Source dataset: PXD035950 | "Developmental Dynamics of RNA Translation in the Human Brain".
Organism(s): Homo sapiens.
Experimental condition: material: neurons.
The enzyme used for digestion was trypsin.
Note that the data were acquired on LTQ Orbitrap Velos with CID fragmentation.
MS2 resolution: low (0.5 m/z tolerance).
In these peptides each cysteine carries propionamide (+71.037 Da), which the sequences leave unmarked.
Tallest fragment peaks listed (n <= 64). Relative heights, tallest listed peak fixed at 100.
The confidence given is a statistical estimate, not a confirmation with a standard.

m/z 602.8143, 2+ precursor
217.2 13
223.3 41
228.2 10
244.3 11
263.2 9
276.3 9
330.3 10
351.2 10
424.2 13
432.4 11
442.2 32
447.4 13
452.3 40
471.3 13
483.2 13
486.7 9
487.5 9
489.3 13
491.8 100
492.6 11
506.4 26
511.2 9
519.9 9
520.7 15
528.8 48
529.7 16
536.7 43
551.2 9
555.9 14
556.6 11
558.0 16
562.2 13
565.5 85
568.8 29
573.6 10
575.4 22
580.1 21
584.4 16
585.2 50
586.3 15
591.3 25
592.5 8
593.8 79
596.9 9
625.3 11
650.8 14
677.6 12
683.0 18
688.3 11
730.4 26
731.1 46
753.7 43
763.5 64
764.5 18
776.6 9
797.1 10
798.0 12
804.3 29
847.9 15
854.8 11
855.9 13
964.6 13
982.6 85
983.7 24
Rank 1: QVDVPTLTGAFG (0.99)
Theoretical neutral mass: 1203.6136 Da; Backbone bonds with an ion: 6 of 11; Species: Homo sapiens; Termini: one end was not made by the enzyme; Residues the ladder does not order: Q1-V2, D3-V4, P5-T6, G9-A10, F11-G12
Marked peaks: 223.3 y2 | 351.2 y4 | 452.3 y5 | 565.5 y6 | 763.5 y8 | 228.2 b2 | 442.2 b4 | 753.7 b7 | 982.6 b10 | 424.2 b4-H2O | 964.6 b10-H2O | 593.8 prec-H2O++ | 764.5 y8 M+1 | 983.7 b10 M+1